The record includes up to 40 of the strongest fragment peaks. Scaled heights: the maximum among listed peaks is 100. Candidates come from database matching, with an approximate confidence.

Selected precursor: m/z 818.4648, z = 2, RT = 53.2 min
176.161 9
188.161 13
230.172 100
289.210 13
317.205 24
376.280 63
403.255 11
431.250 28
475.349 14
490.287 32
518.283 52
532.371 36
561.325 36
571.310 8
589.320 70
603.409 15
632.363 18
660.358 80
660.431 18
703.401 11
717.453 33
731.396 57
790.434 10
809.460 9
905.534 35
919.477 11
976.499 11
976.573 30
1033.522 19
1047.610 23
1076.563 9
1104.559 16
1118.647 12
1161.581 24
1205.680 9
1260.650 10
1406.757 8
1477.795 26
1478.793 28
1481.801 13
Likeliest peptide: [TMT6plex]-SNSAAASTGGAGVK[TMT6plex] - high
Mods: a TMT 6/10/11-plex tag on the N-terminus and a TMT 6/10/11-plex tag on K14
Calculated mass: 1634.8993 Da
Precursor mass error: +9.6 ppm
Bonds covered: 12 of 13
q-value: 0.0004
Source protein: Dinitrogenase iron-molybdenum cofactor biosynthesis protein (Dhaf_1982, B8FRA7)
Taxon: Desulfitobacterium hafniense
Measured neutral mass: 1634.915 Da
Termini: one end was not made by the enzyme
Order not shown by the fragments: S7-T8
Fragment assignments:
176.161 9 unassigned
188.161 13 unassigned
230.172 100 intact tag
289.210 13 a1
317.205 24 b1
376.280 63 y1
403.255 11 a2
431.250 28 b2
475.349 14 y2
490.287 32 a3
518.283 52 b3
532.371 36 y3
561.325 36 a4
571.310 8 b4-H2O
589.320 70 b4
603.409 15 y4
632.363 18 a5
660.358 80 b5
660.431 18 y5
703.401 11 a6
717.453 33 y6
731.396 57 b6
790.434 10 unassigned
809.460 9 precursor-H2O^2
905.534 35 y8
919.477 11 b8
976.499 11 b9
976.573 30 y9
1033.522 19 b10
1047.610 23 y10
1076.563 9 a11
1104.559 16 b11
1118.647 12 y11
1161.581 24 b12
1205.680 9 y12
1260.650 10 b13
1406.757 8 unassigned
1477.795 26 unassigned
1478.793 28 unassigned
1481.801 13 unassigned

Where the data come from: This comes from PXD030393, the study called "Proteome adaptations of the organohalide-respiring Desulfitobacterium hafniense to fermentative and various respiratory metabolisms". Sample species: Desulfitobacterium hafniense DCB-2. Experimental condition: strain: DCB-2; material: cells; extract: OFF-Gel peptide fraction; fraction: 12. Proteins were digested with trypsin. MS2 spectra: HCD, acquired on Orbitrap Fusion Lumos.